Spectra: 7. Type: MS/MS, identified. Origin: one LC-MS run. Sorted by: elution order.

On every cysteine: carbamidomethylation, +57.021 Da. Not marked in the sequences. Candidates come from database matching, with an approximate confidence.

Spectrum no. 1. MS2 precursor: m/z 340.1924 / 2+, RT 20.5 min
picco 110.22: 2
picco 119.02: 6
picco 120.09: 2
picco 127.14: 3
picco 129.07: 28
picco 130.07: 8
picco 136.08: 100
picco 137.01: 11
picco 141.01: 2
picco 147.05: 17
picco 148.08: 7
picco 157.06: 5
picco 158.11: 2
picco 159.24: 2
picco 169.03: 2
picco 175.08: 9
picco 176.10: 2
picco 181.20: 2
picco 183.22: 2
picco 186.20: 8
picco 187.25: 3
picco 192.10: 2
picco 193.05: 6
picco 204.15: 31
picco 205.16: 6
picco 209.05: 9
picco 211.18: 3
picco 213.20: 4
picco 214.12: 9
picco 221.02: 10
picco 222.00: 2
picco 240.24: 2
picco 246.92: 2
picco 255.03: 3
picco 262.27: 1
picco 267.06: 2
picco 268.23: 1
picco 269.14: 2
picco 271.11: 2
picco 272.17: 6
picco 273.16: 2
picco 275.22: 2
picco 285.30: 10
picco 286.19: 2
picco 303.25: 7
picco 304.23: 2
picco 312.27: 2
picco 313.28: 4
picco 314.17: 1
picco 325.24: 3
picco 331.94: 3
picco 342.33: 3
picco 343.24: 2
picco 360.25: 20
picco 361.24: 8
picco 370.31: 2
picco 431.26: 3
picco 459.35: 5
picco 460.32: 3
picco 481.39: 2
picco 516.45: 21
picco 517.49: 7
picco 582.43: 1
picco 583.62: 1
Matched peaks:
147.05	y1 +K
204.15	y2 +G
303.25	y3 +V
360.25	y4 +G
459.35	y5 +V
516.45	y6 +G
221.02	b2 +YG
129.07	y1-H2O
186.20	y2-H2O
285.30	y3-H2O
193.05	a2
517.49	y6 isotope
Putative peptide: YGVGVGK (99%)
Modified residues: none
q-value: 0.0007

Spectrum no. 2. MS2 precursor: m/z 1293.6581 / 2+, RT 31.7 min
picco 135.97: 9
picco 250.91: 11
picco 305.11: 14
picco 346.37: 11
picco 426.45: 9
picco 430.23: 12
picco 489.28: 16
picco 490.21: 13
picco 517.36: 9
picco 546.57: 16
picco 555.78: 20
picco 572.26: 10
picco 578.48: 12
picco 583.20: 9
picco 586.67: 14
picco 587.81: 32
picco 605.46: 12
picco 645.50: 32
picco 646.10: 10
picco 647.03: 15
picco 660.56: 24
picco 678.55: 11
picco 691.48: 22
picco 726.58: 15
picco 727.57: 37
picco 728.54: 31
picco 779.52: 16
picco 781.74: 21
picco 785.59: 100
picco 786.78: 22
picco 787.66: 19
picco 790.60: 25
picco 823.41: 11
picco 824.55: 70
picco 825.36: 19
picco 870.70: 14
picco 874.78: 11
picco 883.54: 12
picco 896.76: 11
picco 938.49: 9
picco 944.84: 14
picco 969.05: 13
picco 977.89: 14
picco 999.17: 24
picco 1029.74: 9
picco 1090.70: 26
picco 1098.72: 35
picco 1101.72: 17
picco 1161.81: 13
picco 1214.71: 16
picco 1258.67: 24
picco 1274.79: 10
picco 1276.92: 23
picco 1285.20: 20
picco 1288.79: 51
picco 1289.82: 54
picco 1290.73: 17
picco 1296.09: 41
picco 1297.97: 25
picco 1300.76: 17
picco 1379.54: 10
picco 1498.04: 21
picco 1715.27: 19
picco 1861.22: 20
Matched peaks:
489.28	y4
546.57	y5 +G
645.50	y6 +V
1297.97	y12
999.17	y18 2+
1098.72	y21 2+ +GAA
727.57	b7
824.55	b8 +P
1090.70	b10 +HE
1161.81	b11 +A
1289.82	b12 +Q
825.36	b8 isotope
1290.73	b12 isotope
Putative peptide: VYKGAAHPHEAQQPQALDVGSLNR (90%)
Modified residues: none
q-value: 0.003

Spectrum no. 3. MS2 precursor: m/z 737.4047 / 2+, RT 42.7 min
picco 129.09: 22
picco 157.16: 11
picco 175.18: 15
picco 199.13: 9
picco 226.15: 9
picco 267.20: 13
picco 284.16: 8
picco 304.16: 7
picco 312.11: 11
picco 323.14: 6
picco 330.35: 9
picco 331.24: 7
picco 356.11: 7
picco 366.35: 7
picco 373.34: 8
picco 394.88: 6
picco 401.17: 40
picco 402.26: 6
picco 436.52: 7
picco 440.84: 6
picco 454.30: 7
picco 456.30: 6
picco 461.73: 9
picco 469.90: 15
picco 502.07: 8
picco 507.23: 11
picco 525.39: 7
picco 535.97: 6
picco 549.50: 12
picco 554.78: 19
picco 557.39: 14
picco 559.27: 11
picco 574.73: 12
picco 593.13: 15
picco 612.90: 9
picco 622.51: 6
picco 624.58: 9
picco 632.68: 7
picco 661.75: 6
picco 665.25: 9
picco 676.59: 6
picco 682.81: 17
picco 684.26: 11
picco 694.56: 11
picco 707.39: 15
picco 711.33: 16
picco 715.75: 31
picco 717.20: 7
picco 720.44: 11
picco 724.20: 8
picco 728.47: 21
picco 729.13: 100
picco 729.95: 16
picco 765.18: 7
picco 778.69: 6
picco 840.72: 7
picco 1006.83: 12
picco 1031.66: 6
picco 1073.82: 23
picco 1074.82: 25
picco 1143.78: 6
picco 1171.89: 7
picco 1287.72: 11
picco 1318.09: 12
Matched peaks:
175.18	y1 +R
330.35	y7 2+
1073.82	y11
401.17	b3 +RED
1143.78	b11
157.16	y1-H2O
1171.89	y12-NH3
129.09	a1
373.34	a3
728.47	parent-H2O 2+
402.26	b3 isotope
Putative peptide: REDTIVTTGGLVGR (90%)
Modified residues: none
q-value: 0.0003

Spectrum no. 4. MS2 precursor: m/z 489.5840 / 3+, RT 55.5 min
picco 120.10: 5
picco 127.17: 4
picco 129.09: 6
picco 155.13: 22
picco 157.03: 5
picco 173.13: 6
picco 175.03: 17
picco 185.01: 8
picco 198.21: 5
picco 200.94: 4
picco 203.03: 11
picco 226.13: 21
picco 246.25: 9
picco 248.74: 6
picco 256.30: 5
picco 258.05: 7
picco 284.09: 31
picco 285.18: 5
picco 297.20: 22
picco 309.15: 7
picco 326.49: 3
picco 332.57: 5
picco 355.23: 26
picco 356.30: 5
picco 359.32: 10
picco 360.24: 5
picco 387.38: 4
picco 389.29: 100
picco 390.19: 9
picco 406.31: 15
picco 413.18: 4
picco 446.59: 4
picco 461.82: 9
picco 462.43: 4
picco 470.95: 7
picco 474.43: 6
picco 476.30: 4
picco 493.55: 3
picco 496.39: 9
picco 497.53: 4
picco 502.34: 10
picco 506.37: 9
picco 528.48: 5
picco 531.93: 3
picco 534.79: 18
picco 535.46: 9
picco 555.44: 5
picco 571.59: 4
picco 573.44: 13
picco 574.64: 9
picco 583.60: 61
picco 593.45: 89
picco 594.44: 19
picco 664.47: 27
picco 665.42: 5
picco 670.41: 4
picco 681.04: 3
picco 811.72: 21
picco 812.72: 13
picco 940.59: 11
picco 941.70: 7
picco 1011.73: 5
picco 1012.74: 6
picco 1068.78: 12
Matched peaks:
246.25	y2 +AR
359.32	y3 +L
496.39	y4 +H
248.74	y4 2+
593.45	y5 +P
297.20	y5 2+
664.47	y6 +A
406.31	y7 2+ +F
940.59	y8 +E
470.95	y8 2+
1011.73	y9 +A
506.37	y9 2+
1068.78	y10 +G
534.79	y10 2+
583.60	y11 2+ +P
389.29	y11 3+
203.03	b2 +DS
461.82	y8-H2O 2+
120.10	imm. F
497.53	y4 isotope
594.44	y5 isotope
665.42	y6 isotope
941.70	y8 isotope
Putative peptide: DSVPGAEFAPHLAR (99%)
Modified residues: none
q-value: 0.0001

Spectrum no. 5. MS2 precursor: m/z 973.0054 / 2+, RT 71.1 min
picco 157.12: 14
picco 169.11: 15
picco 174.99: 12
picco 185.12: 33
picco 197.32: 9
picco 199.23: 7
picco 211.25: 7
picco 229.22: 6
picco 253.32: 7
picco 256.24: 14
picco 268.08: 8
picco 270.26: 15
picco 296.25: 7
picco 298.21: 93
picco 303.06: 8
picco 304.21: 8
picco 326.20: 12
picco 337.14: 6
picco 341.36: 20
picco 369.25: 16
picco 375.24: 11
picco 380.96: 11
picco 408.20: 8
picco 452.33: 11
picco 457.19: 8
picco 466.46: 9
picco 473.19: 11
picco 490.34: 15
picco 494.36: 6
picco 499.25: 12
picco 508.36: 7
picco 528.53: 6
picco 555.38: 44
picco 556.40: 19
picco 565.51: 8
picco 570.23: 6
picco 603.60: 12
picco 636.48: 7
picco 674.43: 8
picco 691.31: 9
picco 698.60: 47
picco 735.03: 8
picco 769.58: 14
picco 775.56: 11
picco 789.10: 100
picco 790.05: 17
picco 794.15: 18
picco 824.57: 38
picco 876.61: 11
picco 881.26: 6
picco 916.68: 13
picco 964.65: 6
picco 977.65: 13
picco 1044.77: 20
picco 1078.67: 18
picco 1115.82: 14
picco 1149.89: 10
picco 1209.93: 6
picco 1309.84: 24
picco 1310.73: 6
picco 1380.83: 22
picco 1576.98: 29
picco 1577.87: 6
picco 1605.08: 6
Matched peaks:
174.99	y1 +R
375.24	y3 +AE
490.34	y4 +D
603.60	y5 +L
674.43	y6 +A
775.56	y7 +T
876.61	y8 +T
977.65	y9 +T
1078.67	y10 +T
1149.89	y11 +A
1309.84	y12 +C
1380.83	y13 +A
691.31	y13 2+
1576.98	y15 +PV
789.10	y15 2+
824.57	y16 2+ +A
881.26	y17 2+ +L
185.12	b2 +AL
298.21	b3 +L
369.25	b4 +A
466.46	b5 +P
565.51	b6 +V
636.48	b7 +A
473.19	y4-NH3
270.26	a3
341.36	a4
157.12	a2 or y1-H2O
1310.73	y12 isotope
1577.87	y15 isotope
Putative peptide: ALLAPVACATTTTALDAER (99%)
Modified residues: only the fixed ones
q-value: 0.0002

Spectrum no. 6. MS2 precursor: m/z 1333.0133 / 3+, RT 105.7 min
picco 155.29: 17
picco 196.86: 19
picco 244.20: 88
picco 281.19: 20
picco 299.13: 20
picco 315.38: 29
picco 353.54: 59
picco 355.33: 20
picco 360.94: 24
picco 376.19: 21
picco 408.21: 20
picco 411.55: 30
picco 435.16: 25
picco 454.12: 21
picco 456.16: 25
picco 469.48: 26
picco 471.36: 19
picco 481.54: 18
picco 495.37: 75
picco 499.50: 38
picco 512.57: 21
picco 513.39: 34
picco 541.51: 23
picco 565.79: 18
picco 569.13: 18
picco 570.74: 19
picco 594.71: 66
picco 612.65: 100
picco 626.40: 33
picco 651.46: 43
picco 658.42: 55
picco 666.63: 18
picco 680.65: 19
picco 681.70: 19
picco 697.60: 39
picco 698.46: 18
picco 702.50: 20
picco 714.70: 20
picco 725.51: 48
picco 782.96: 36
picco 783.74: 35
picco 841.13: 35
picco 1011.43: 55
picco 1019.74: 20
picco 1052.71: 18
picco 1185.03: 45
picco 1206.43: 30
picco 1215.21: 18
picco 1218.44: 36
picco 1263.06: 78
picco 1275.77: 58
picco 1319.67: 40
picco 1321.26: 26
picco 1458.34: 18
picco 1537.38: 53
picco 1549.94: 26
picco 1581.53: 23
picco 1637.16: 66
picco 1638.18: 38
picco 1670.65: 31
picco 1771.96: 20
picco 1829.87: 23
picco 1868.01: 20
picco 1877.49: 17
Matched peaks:
281.19	y5 2+
658.42	y6 +P
1263.06	y23 2+
1458.34	y26 2+ +YDL
1637.16	y31 2+
1877.49	y36 2+
1275.77	y37 3+ +A
244.20	b3 +TAA
513.39	b6 +VLG
725.51	b8 +VI
1670.65	b33 2+
495.37	b6-H2O
Putative peptide: TAAVLGVIGGSGVYDLPGLEDVREEAITSPWGEPSDALR (90%)
Modified residues: none
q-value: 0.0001

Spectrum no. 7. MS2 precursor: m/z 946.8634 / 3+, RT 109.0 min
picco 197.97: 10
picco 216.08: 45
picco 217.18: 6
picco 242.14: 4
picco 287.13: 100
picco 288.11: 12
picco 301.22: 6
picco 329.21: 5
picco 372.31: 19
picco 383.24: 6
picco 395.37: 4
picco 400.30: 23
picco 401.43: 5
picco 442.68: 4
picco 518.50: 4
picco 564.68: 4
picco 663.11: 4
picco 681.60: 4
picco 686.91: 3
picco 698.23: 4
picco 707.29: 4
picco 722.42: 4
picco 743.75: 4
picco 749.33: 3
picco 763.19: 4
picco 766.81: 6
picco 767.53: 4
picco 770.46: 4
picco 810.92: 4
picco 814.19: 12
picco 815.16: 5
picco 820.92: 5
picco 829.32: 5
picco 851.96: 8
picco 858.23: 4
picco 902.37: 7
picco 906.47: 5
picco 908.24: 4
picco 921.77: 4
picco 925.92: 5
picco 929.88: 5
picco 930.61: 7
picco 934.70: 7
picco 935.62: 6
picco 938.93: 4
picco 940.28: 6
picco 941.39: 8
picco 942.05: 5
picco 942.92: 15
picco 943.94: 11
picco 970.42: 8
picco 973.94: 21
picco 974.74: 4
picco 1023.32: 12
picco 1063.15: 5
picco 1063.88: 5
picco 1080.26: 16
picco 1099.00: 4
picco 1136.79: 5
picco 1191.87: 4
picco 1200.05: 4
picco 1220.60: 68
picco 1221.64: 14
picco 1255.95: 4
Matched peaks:
858.23	y16 2+
973.94	y19 2+ +SGS
1023.32	y20 2+ +V
1220.60	y24 2+
814.19	y24 3+
851.96	y25 3+ +I
216.08	b2 +SQ
287.13	b3 +A
400.30	b4 +I
197.97	b2-H2O
383.24	b4-NH3
372.31	y3-NH3 or a4
401.43	b4 isotope
Putative peptide: SQAIPALLVSGSYLGAISHALTAVETLR (90%)
Modified residues: none
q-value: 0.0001

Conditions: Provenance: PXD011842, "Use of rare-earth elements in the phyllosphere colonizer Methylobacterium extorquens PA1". The sample was sourced from Methylorubrum extorquens PA1. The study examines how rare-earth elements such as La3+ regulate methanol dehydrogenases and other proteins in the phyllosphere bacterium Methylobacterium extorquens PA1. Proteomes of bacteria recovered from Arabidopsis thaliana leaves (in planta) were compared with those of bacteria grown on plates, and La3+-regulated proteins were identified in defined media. Sample conditions: strain: PA1; material: bacterial cells. Proteins were cut into peptides with trypsin. Setup: Orbitrap Fusion, HCD. Low-resolution MS/MS; allow 0.5 m/z on fragment masses.